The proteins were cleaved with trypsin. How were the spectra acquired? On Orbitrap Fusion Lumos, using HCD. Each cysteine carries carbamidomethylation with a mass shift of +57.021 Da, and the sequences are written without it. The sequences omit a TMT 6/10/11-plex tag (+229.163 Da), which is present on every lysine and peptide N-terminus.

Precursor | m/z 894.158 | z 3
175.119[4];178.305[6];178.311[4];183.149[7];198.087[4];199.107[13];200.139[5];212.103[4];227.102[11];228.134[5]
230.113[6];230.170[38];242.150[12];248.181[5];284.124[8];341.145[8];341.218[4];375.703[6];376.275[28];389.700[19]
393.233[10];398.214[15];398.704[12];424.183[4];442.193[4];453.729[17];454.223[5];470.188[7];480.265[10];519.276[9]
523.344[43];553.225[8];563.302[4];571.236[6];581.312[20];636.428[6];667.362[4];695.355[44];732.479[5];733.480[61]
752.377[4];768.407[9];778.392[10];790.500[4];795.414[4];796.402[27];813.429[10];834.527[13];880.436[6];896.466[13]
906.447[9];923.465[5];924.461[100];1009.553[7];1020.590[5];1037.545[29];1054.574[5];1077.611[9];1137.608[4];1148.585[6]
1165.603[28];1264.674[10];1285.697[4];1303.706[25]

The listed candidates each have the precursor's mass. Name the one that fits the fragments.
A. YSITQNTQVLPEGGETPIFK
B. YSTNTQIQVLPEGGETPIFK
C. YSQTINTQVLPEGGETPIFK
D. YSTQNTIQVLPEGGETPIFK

YSTNTQIQVLPEGGETPIFK, listed as B.

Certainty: secure, 99%
Peak identities: TP internal = 199.11, QV-CO internal = 200.14, TQ-H2O internal = 212.10, PE internal = 227.10, QV internal = 228.13, TQ internal = 230.11, cleaved tag = 230.17, QI internal = 242.15, PEG internal = 284.12, PEGG internal = 341.15, IQV internal = 341.22, y1 = 376.28, b1 = 393.23, PEGGE internal = 470.19, b2 = 480.27, y2 = 523.34, b3-H2O = 563.30, PEGGET internal = 571.24, b3 = 581.31, y3 = 636.43, a4 = 667.36, b4 = 695.36, y4 = 733.48, a5 = 768.41, b5-H2O = 778.39, b5 = 796.40, y5 = 834.53, a6 = 896.47, b6-H2O = 906.45, b6 = 924.46, a7 = 1009.55, y7 = 1020.59, b7 = 1037.55, y8 = 1077.61, a8 = 1137.61, b8-NH3 = 1148.59, b8 = 1165.60, b9 = 1264.67, y10-H2O = 1285.70, y10 = 1303.71